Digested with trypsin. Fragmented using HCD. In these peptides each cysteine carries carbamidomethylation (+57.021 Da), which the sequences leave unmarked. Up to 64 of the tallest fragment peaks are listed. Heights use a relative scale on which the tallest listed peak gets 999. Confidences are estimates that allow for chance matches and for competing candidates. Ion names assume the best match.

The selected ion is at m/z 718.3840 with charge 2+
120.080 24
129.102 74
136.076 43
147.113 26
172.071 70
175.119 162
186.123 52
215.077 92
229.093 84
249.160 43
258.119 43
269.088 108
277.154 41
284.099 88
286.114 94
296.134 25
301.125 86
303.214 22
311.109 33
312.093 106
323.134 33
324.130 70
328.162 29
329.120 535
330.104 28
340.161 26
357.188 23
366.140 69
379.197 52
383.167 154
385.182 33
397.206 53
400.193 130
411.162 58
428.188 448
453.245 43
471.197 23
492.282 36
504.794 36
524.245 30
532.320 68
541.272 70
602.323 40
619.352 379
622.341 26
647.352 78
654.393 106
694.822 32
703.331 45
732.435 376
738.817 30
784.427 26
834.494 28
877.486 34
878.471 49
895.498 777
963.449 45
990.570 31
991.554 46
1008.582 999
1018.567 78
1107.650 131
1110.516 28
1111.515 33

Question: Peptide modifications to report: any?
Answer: Yes, carbamylation on the N-terminus.

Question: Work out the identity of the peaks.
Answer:
  175.119 y1 +R
  303.214 y2 +K
  532.320 y4 +TQ
  619.352 y5 +S
  732.435 y6 +I
  895.498 y7 +Y
  1008.582 y8 +L
  504.794 y8++
  1107.650 y9 +V
  215.077 b2 +[Carbamyl]-GN
  329.120 b3 +N
  428.188 b4 +V
  541.272 b5 +L
  602.323 y5-NH3
  877.486 y7-H2O
  878.471 y7-NH3
  990.570 y8-H2O
  991.554 y8-NH3
  311.109 b3-H2O
  312.093 b3-NH3
  411.162 b4-NH3
  524.245 b5-NH3
  301.125 a3
  400.193 a4
  229.093 int(NN)
  249.160 int(LY-CO)
  277.154 int(LY)
  328.162 int(NNV)
  136.076 Imm-Y

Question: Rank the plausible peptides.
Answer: [Carbamyl]-GNNVLYISTQKR [99%]

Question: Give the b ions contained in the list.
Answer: b2, b3, b4 and b5.

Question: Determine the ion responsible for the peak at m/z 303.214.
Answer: What appears at m/z 303.214 is y2, namely the last 2 residues (KR), charge 1+.

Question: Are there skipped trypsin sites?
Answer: Count: 1. Location: after K11.